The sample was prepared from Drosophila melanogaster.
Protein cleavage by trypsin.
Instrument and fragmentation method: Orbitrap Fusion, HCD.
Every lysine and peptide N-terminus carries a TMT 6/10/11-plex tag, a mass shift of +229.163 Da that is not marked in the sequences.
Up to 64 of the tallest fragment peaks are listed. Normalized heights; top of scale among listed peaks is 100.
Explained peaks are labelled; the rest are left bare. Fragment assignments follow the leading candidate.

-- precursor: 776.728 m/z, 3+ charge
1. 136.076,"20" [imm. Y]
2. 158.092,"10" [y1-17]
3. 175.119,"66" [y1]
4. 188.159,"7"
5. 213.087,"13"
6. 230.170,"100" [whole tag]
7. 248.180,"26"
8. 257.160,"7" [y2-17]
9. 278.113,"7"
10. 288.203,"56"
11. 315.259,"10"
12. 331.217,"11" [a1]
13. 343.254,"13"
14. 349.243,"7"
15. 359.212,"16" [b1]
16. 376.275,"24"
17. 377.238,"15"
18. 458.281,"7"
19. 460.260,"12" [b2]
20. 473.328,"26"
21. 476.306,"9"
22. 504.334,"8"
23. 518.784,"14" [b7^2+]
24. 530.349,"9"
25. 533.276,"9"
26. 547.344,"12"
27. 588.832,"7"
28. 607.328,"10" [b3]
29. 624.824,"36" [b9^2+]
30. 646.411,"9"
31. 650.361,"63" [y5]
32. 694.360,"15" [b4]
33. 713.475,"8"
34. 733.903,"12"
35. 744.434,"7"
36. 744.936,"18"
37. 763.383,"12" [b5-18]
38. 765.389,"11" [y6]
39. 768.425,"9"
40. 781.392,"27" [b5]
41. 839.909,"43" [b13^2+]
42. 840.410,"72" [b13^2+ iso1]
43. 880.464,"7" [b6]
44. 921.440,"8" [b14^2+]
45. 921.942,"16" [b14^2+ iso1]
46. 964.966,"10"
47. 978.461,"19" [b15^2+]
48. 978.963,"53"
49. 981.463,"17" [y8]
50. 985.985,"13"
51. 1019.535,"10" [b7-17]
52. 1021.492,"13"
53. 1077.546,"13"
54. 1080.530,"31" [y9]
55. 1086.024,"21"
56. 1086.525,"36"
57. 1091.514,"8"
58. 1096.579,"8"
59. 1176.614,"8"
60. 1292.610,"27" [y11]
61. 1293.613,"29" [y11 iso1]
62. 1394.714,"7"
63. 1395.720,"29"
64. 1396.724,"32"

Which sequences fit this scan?
ETFSSVRPDVSEDYNVVR
Match probability: 99%